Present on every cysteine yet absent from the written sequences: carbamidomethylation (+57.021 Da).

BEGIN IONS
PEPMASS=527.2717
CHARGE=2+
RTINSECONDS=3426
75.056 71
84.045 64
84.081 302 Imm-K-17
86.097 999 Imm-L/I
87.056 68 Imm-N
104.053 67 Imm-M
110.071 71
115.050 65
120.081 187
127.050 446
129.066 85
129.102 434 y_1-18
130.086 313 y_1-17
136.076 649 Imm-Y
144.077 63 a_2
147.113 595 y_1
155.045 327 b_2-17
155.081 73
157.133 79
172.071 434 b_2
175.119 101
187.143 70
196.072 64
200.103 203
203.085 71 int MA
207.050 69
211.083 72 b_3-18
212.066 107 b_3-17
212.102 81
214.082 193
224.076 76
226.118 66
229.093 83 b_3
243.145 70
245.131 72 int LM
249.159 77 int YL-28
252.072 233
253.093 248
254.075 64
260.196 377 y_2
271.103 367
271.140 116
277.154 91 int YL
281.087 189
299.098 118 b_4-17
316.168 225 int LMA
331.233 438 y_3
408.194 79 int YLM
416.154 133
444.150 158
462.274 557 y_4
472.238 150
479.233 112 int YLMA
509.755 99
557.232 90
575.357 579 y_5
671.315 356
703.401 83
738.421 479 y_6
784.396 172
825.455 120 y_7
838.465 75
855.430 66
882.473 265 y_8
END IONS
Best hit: GNGSYLMALK, very high, 99%
Modifications: none | Calculated monoisotopic mass: 1052.5325 Da | Mass error: -3.4 ppm | Bonds covered: 8 of 9 | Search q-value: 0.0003 | Source protein: Beta-galactosidase (PBR_1041, D8DSW0) | Location: 180-189 | Organism: Segatella baroniae | Neutral mass: 1052.529 Da

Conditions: The sample comes from Segatella baroniae B14. Protein cleavage by trypsin. Spectra were recorded on Q Exactive HF using HCD fragmentation.